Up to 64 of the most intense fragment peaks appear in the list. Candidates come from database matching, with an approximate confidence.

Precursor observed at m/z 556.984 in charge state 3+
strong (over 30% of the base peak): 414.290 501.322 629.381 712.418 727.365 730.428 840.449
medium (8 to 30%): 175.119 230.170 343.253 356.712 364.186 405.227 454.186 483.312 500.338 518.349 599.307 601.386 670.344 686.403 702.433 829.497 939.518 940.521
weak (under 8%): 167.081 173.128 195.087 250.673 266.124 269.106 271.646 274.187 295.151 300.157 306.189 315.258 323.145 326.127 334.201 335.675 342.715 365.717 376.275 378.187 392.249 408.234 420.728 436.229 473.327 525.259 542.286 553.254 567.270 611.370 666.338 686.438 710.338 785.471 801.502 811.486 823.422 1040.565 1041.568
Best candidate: (tmt)-LASQTVLGAGHMVR
Confidence in the match: firm, 99%
Modifications: a TMT 6/10/11-plex tag on the N-terminus
Molecular formula: C69[13C]4H126N21[15N]O20S
Matched intensity: 80%
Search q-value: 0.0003
Source protein: Pyrroline-5-carboxylate reductase (P5cr-2, Q9VEJ3)
Species: Drosophila melanogaster
Stretches of unproven order: none
Labelled peaks: {"y1": 175.119, "internal GH": 195.087, "intact tag": 230.170, "internal AGH": 266.124, "internal HM": 269.106, "y4(2+)": 271.646, "y2": 274.187, "y5(2+)": 300.157, "a1": 315.258, "internal GAGH": 323.145, "internal GHM": 326.127, "y6(2+)": 335.675, "b1": 343.253, "y7(2+)": 364.186, "y3": 405.227, "b2": 414.290, "y8(2+)": 420.728, "a3": 473.327, "b3-H2O": 483.312, "b3": 501.322, "y4-NH3": 525.259, "y4": 542.286, "y5": 599.307, "a4": 601.386, "b4-H2O": 611.370, "b4": 629.381, "y6": 670.344, "a5": 702.433, "y7-NH3": 710.338, "b5-H2O": 712.418, "y7": 727.365, "b5": 730.428, "a6": 801.502, "b6-H2O": 811.486, "y8-NH3": 823.422, "b6": 829.497, "y8": 840.449, "y9": 939.518, "y10": 1040.565}

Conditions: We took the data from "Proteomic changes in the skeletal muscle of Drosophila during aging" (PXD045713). The sample was sourced from Drosophila melanogaster. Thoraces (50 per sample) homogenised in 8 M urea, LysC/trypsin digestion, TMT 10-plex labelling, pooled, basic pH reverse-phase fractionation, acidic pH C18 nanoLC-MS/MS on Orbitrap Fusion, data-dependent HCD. Recorded for this sample: run type: fraction series; strain: w1118; material: thorax (skeletal muscle), male; mixed conditions: age 1 week and 8 weeks; fraction: 4. The digest was prepared with trypsin. Spectra were acquired by HCD fragmentation; the instrument was Orbitrap Fusion.